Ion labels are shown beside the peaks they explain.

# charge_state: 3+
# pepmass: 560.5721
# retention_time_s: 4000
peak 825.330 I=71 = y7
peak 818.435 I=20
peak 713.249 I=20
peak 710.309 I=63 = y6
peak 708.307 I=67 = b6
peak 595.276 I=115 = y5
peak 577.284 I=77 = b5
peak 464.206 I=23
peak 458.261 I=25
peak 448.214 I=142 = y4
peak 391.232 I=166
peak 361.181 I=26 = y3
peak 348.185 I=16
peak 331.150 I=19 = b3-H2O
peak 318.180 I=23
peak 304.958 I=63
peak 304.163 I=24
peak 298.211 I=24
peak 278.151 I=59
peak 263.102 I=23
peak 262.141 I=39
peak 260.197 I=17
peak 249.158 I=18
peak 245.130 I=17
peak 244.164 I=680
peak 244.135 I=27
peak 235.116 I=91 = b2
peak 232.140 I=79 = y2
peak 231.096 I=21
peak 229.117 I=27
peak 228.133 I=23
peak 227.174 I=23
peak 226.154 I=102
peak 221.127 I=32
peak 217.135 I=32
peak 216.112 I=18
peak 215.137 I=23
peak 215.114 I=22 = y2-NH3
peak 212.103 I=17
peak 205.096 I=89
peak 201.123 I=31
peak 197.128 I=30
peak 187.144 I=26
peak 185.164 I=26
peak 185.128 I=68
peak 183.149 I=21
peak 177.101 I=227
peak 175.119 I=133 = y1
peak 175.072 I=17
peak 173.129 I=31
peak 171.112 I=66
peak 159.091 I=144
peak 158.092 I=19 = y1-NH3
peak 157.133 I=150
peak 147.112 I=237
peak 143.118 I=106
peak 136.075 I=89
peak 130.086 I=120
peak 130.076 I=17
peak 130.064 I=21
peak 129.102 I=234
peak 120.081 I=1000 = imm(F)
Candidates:
1. HPNLDMFDDFSEGR (firm, 99%)
PTMs: none
Formula: C72H102N20O25S
Calculated monoisotopic mass: 1678.7046 Da
Intensity explained: 36%
Bonds covered: 10 of 13
From protein: Transcription factor GATA-4 (Gata4, Q08369)
Residues: 201-214
Measured neutral mass: 1678.694 Da
Stretches of unproven order: H1-P2, N3-D5

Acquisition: Derived from Mus musculus. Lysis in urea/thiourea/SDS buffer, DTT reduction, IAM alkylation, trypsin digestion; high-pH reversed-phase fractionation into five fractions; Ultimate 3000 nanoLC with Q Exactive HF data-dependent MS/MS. Sample conditions: material: male germ cells; fraction: fraction 1. The protein sample was treated with trypsin for digestion. Instrument: Q Exactive HF, HCD.